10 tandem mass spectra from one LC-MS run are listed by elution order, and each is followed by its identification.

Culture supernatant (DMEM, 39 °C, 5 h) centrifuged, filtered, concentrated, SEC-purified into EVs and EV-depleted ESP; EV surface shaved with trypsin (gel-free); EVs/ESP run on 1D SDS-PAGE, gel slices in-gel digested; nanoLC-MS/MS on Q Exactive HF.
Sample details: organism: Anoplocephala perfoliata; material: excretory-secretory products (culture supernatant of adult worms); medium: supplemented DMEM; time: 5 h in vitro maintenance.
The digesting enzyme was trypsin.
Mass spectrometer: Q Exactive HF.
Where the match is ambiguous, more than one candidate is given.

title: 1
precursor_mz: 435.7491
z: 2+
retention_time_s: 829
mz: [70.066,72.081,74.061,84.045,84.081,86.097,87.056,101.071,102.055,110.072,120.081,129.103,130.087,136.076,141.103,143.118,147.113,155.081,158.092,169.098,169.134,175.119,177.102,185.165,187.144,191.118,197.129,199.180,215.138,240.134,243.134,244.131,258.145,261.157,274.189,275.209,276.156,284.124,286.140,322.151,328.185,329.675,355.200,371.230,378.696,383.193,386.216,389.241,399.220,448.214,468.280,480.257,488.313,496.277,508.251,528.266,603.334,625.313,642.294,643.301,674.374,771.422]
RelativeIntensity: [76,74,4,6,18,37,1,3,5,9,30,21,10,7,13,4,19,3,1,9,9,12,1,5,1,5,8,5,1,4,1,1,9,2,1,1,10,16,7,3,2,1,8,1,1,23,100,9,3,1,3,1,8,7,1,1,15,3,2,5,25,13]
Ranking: {"VPADVIEK": 0.99}
Elemental formula: C39H67N9O13
Calculated monoisotopic mass: 869.4858 Da
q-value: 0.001
Fragment matches:
| m/z | ion |
|---|---|
| 147.113 | y1+ |
| 276.156 | y2+ |
| 389.241 | y3+ |
| 488.313 | y4+ |
| 603.334 | y5+ |
| 674.374 | y6+ |
| 771.422 | y7+ |
| 386.216 | y7++ |
| 197.129 | b2+ |
| 383.193 | b4+ |
| 129.103 | y1-H2O+ |
| 130.087 | y1-NH3+ |
| 258.145 | y2-H2O+ |
| 371.230 | y3-H2O+ |
| 169.134 | a2+ |
| 355.200 | a4+ |
| 141.103 | int PA-CO |
| 169.098 | int PA |
| 215.138 | int IE-CO |
| 243.134 | int IE |
| 284.124 | int PAD |
| 286.140 | int ADV |
| 328.185 | int DVI |
| 496.277 | int PADVI |
| 70.066 | immonium P |
| 72.081 | immonium V |
| 84.045 | immonium E-H2O |
| 84.081 | immonium K-NH3 |
| 86.097 | immonium L/I |
| 102.055 | immonium E |

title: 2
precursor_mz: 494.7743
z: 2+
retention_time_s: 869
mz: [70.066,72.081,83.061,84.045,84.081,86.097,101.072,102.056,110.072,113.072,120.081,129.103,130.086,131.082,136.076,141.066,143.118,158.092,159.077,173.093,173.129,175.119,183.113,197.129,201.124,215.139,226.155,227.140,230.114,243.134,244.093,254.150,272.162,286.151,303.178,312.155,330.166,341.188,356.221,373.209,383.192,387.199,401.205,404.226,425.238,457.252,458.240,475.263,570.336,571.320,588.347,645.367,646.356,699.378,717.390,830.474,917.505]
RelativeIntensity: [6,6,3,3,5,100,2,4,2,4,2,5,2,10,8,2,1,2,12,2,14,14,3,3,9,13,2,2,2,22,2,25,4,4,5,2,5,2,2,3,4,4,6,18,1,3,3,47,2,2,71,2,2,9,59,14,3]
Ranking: {"ASLELATQR": 0.99}
Elemental formula: C41H73N13O15
Calculated monoisotopic mass: 987.5349 Da
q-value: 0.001
Fragment matches:
| m/z | ion |
|---|---|
| 175.119 | y1+ |
| 303.178 | y2+ |
| 404.226 | y3+ |
| 475.263 | y4+ |
| 588.347 | y5+ |
| 717.390 | y6+ |
| 830.474 | y7+ |
| 917.505 | y8+ |
| 159.077 | b2+ |
| 272.162 | b3+ |
| 401.205 | b4+ |
| 158.092 | y1-NH3+ |
| 286.151 | y2-NH3+ |
| 387.199 | y3-NH3+ |
| 457.252 | y4-H2O+ |
| 458.240 | y4-NH3+ |
| 570.336 | y5-H2O+ |
| 571.320 | y5-NH3+ |
| 699.378 | y6-H2O+ |
| 141.066 | b2-H2O+ |
| 254.150 | b3-H2O+ |
| 383.192 | b4-H2O+ |
| 131.082 | a2+ |
| 373.209 | a4+ |
| 173.093 | int AT |
| 173.129 | int SL-CO |
| 183.113 | int SL-H2O |
| 201.124 | int SL |
| 215.139 | int LE-CO |
| 230.114 | int TQ |
| 243.134 | int LE |
| 312.155 | int SLE-H2O |
| 330.166 | int SLE |
| 356.221 | int LEL |
| 84.045 | immonium E-H2O |
| 86.097 | immonium L/I |
| 101.072 | immonium Q |
| 102.056 | immonium E |

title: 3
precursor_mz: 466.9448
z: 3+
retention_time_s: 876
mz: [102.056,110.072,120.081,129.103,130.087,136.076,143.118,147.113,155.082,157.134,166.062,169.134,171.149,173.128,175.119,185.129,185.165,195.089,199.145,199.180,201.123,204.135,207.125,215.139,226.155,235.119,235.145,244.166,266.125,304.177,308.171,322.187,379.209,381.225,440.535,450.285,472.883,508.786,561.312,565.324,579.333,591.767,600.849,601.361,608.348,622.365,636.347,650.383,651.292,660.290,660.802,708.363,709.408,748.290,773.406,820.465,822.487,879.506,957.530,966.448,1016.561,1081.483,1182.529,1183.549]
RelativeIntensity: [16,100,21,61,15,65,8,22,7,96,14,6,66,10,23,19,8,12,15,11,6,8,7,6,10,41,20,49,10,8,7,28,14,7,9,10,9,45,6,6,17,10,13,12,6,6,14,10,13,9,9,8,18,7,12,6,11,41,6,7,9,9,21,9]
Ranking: {"VVAIHGISIGAHPK": 0.99}
Elemental formula: C64H107N19O16
Calculated monoisotopic mass: 1397.8143 Da
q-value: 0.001
Fragment matches:
| m/z | ion |
|---|---|
| 147.113 | y1+ |
| 244.166 | y2+ |
| 381.225 | y3+ |
| 622.365 | y6+ |
| 709.408 | y7+ |
| 822.487 | y8+ |
| 879.506 | y9+ |
| 1016.561 | y10+ |
| 508.786 | y10++ |
| 565.324 | y11++ |
| 600.849 | y12++ |
| 650.383 | y13++ |
| 199.145 | b2+ |
| 129.103 | y1-H2O+ |
| 130.087 | y1-NH3+ |
| 226.155 | y2-H2O+ |
| 171.149 | a2+ |
| 266.125 | int GAH |
| 308.171 | int IHG |
| 322.187 | int AIH |
| 379.209 | int AIHG |
| 110.072 | immonium H |

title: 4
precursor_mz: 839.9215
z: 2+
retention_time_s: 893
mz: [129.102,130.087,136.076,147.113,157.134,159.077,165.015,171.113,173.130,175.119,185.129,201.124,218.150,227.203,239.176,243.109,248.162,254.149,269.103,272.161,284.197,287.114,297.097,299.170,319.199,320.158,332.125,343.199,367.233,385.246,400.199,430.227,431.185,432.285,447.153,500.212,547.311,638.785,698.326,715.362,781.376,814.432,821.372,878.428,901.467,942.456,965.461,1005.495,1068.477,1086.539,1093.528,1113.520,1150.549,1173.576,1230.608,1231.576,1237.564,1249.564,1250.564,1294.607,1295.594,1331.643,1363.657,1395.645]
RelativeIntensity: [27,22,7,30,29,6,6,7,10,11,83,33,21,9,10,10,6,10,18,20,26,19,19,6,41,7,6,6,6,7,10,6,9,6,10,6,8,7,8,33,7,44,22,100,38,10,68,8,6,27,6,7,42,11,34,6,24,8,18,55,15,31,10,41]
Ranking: {"LAVTGSGQSPSM(+15.99)DITAK": 0.99}
Elemental formula: C69H119N19O27S
Calculated monoisotopic mass: 1677.8244 Da
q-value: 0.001
Fragment matches:
| m/z | ion |
|---|---|
| 147.113 | y1+ |
| 218.150 | y2+ |
| 319.199 | y3+ |
| 432.285 | y4+ |
| 547.311 | y5+ |
| 781.376 | y7+ |
| 878.428 | y8+ |
| 965.461 | y9+ |
| 1093.528 | y10+ |
| 1150.549 | y11+ |
| 1237.564 | y12+ |
| 1294.607 | y13+ |
| 1395.645 | y14+ |
| 698.326 | y14++ |
| 185.129 | b2+ |
| 284.197 | b3+ |
| 385.246 | b4+ |
| 129.102 | y1-H2O+ |
| 130.087 | y1-NH3+ |
| 201.124 | y2-NH3+ |
| 814.432 | y8-CH4SO+ |
| 901.467 | y9-CH4SO+ |
| 1086.539 | y11-CH4SO+ |
| 1173.576 | y12-CH4SO+ |
| 1331.643 | y14-CH4SO+ |
| 367.233 | b4-H2O+ |
| 157.134 | a2+ |
| 159.077 | int TG |
| 171.113 | int AV |
| 254.149 | int AVT-H2O |
| 272.161 | int AVT |
| 447.153 | int PSM(+15.99)D |

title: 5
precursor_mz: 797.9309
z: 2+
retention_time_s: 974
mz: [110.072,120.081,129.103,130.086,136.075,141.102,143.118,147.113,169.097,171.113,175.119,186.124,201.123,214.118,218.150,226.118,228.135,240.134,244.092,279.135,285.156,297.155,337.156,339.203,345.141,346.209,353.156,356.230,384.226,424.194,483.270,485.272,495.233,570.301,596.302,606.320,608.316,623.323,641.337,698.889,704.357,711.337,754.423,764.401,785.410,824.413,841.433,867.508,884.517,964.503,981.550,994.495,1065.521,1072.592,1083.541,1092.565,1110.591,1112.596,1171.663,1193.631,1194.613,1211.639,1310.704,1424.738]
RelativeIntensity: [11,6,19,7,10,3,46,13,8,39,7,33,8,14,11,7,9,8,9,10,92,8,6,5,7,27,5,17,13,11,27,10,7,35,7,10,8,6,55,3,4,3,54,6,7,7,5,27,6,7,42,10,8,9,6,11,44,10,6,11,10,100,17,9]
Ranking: {"GLNVTENLLASHGAAK": 0.99}
Elemental formula: C68H115N21O23
Calculated monoisotopic mass: 1593.8475 Da
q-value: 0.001
Fragment matches:
| m/z | ion |
|---|---|
| 147.113 | y1+ |
| 218.150 | y2+ |
| 346.209 | y4+ |
| 483.270 | y5+ |
| 570.301 | y6+ |
| 641.337 | y7+ |
| 754.423 | y8+ |
| 867.508 | y9+ |
| 981.550 | y10+ |
| 1110.591 | y11+ |
| 1211.639 | y12+ |
| 606.320 | y12++ |
| 1310.704 | y13+ |
| 1424.738 | y14+ |
| 171.113 | b2+ |
| 285.156 | b3+ |
| 384.226 | b4+ |
| 485.272 | b5+ |
| 1112.596 | b11+ |
| 129.103 | y1-H2O+ |
| 130.086 | y1-NH3+ |
| 201.123 | y2-NH3+ |
| 623.323 | y7-H2O+ |
| 1193.631 | y12-H2O+ |
| 1194.613 | y12-NH3+ |
| 596.302 | b6-H2O+ |
| 711.337 | b7-NH3+ |
| 824.413 | b8-NH3+ |
| 143.118 | a2+ |
| 356.230 | a4+ |
| 186.124 | int NV-CO |
| 214.118 | int NV |
| 228.135 | int LN |
| 244.092 | int EN |
| 345.141 | int TEN |
| 353.156 | int ASHG |
| 110.072 | immonium H |

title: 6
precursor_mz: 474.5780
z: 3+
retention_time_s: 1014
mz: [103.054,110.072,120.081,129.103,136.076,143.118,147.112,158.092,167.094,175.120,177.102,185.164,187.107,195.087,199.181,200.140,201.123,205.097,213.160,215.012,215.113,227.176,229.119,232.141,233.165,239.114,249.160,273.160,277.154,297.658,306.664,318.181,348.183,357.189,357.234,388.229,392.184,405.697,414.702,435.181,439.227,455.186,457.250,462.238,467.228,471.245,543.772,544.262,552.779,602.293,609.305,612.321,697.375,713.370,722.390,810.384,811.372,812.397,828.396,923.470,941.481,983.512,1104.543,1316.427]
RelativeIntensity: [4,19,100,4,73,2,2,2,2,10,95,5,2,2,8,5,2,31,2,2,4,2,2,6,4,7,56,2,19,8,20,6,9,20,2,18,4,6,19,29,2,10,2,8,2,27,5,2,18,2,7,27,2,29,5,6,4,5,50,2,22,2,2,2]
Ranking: {"GFLYLDTHSGVGR": 0.99}
Elemental formula: C64H96N18O19
Calculated monoisotopic mass: 1420.7099 Da
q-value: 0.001
Fragment matches:
| m/z | ion |
|---|---|
| 175.120 | y1+ |
| 232.141 | y2+ |
| 388.229 | y4+ |
| 612.321 | y6+ |
| 306.664 | y6++ |
| 713.370 | y7+ |
| 357.189 | y7++ |
| 828.396 | y8+ |
| 414.702 | y8++ |
| 941.481 | y9+ |
| 471.245 | y9++ |
| 1104.543 | y10+ |
| 552.779 | y10++ |
| 205.097 | b2+ |
| 318.181 | b3+ |
| 158.092 | y1-NH3+ |
| 215.113 | y2-NH3+ |
| 457.250 | y5-H2O+ |
| 297.658 | y6-H2O++ |
| 348.183 | y7-H2O++ |
| 810.384 | y8-H2O+ |
| 811.372 | y8-NH3+ |
| 405.697 | y8-H2O++ |
| 923.470 | y9-H2O+ |
| 462.238 | y9-H2O++ |
| 543.772 | y10-H2O++ |
| 544.262 | y10-NH3++ |
| 177.102 | a2+ |
| 201.123 | int LD-CO |
| 229.119 | int LD |
| 239.114 | int TH |
| 249.160 | int LY-CO |
| 277.154 | int LY |
| 392.184 | int YLD |
| 467.228 | int LDTH |
| 110.072 | immonium H |
| 120.081 | immonium F |
| 136.076 | immonium Y |

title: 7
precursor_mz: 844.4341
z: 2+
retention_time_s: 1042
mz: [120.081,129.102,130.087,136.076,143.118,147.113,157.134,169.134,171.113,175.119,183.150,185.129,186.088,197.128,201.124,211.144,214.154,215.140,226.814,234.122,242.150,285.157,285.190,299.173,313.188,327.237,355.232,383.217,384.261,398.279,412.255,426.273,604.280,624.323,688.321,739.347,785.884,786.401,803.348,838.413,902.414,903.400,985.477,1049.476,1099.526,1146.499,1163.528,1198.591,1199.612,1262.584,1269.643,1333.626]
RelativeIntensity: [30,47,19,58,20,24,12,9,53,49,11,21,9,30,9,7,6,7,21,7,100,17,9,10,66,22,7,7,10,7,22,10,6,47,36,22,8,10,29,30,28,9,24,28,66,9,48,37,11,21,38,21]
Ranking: {"LGAIAVNFVDGTM(+15.99)AHR": 0.99}
Elemental formula: C73H118N22O22S
Calculated monoisotopic mass: 1686.8512 Da
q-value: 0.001
Fragment matches:
| m/z | ion |
|---|---|
| 175.119 | y1+ |
| 383.217 | y3+ |
| 688.321 | y6+ |
| 803.348 | y7+ |
| 902.414 | y8+ |
| 1049.476 | y9+ |
| 1163.528 | y10+ |
| 1262.584 | y11+ |
| 1333.626 | y12+ |
| 171.113 | b2+ |
| 242.150 | b3+ |
| 355.232 | b4+ |
| 426.273 | b5+ |
| 624.323 | y6-CH4SO+ |
| 739.347 | y7-CH4SO+ |
| 838.413 | y8-CH4SO+ |
| 1099.526 | y10-CH4SO+ |
| 1146.499 | y10-NH3+ |
| 1198.591 | y11-CH4SO+ |
| 1269.643 | y12-CH4SO+ |
| 143.118 | a2+ |
| 214.154 | a3+ |
| 327.237 | a4+ |
| 398.279 | a5+ |
| 285.157 | int AVN |
| 313.188 | int GAIA |
| 120.081 | immonium F |

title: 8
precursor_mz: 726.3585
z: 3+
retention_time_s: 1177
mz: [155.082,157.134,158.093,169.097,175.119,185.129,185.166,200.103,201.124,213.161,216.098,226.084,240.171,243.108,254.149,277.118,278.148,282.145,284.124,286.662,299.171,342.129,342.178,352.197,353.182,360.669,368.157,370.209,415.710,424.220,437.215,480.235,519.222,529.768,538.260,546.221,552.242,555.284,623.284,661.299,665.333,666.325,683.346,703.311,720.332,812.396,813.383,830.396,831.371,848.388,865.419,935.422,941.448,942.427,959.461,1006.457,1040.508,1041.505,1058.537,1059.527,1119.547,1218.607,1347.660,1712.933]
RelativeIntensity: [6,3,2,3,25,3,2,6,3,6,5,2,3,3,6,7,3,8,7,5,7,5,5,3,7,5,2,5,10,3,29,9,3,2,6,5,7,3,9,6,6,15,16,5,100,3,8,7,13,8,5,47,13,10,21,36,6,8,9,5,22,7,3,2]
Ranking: {"QAVAANQFEVLASQPADFDR": 0.99}
Elemental formula: C95H145N27O32
Calculated monoisotopic mass: 2176.0549 Da
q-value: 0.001
Fragment matches:
| m/z | ion |
|---|---|
| 175.119 | y1+ |
| 437.215 | y3+ |
| 552.242 | y4+ |
| 623.284 | y5+ |
| 720.332 | y6+ |
| 360.669 | y6++ |
| 848.388 | y7+ |
| 935.422 | y8+ |
| 1006.457 | y9+ |
| 1119.547 | y10+ |
| 1218.607 | y11+ |
| 1347.660 | y12+ |
| 200.103 | b2+ |
| 299.171 | b3+ |
| 370.209 | b4+ |
| 555.284 | b6+ |
| 683.346 | b7+ |
| 959.461 | b9+ |
| 1058.537 | b10+ |
| 158.093 | y1-NH3+ |
| 703.311 | y6-NH3+ |
| 831.371 | y7-NH3+ |
| 282.145 | b3-NH3+ |
| 352.197 | b4-H2O+ |
| 353.182 | b4-NH3+ |
| 424.220 | b5-NH3+ |
| 538.260 | b6-NH3+ |
| 665.333 | b7-H2O+ |
| 666.325 | b7-NH3+ |
| 812.396 | b8-H2O+ |
| 813.383 | b8-NH3+ |
| 941.448 | b9-H2O+ |
| 942.427 | b9-NH3+ |
| 1040.508 | b10-H2O+ |
| 1041.505 | b10-NH3+ |
| 157.134 | int LA-CO |
| 169.097 | int PA |
| 185.129 | int LA |
| 185.166 | int VL-CO |
| 213.161 | int VL |
| 216.098 | int SQ |
| 243.108 | int NQ |
| 277.118 | int FE |
| 284.124 | int PAD |
| 519.222 | int NQFE |
| 546.221 | int PADFD |

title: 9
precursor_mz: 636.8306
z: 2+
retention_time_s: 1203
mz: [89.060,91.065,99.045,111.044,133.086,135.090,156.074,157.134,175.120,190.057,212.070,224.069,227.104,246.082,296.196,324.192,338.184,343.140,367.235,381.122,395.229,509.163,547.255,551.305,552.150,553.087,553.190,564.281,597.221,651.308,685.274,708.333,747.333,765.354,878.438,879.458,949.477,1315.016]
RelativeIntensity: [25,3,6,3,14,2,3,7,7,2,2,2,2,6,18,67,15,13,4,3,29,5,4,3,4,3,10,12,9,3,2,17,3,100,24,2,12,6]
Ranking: {"(-17.03)-QLVALGGSPEYR": 0.99}
Elemental formula: C57H89N15O18
Calculated monoisotopic mass: 1271.6510 Da
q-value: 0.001
Fragment matches:
| m/z | ion |
|---|---|
| 175.120 | y1+ |
| 338.184 | y2+ |
| 564.281 | y4+ |
| 651.308 | y5+ |
| 708.333 | y6+ |
| 765.354 | y7+ |
| 878.438 | y8+ |
| 949.477 | y9+ |
| 324.192 | b3+ |
| 395.229 | b4+ |
| 547.255 | y4-NH3+ |
| 747.333 | y7-H2O+ |
| 296.196 | a3+ |
| 367.235 | a4+ |
| 227.104 | int PE |

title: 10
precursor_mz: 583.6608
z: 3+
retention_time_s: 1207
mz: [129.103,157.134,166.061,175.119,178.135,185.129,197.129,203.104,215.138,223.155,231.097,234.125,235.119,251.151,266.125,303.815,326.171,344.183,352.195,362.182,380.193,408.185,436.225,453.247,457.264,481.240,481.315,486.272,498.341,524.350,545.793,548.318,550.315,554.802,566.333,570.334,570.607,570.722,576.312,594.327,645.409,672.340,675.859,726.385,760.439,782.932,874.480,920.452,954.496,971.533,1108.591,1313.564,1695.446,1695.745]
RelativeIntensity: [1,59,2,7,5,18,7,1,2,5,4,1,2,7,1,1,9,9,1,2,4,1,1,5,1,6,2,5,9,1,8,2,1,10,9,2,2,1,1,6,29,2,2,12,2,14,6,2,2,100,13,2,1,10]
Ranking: {"AILTELHPNDFPLLR": 0.90, "ALLTELHPNDFPLLR": 0.05}
Elemental formula: C81H129N21O22
Calculated monoisotopic mass: 1747.9621 Da
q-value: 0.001
Fragment matches (top candidate):
| m/z | ion |
|---|---|
| 175.119 | y1+ |
| 498.341 | y4+ |
| 645.409 | y5+ |
| 760.439 | y6+ |
| 874.480 | y7+ |
| 971.533 | y8+ |
| 486.272 | y8++ |
| 1108.591 | y9+ |
| 554.802 | y9++ |
| 675.859 | y11++ |
| 726.385 | y12++ |
| 782.932 | y13++ |
| 185.129 | b2+ |
| 481.315 | y4-NH3+ |
| 545.793 | y9-H2O++ |
| 157.134 | a2+ |
| 197.129 | int LT-H2O |
| 203.104 | int TE-CO |
| 215.138 | int LT |
| 223.155 | int LH-CO |
| 231.097 | int TE |
| 235.119 | int HP |
| 251.151 | int LH |
| 326.171 | int LTE-H2O |
| 344.183 | int LTE |
| 362.182 | int ELH-H2O |
| 380.193 | int ELH |
| 457.264 | int ILTE |
| 481.240 | int TELH |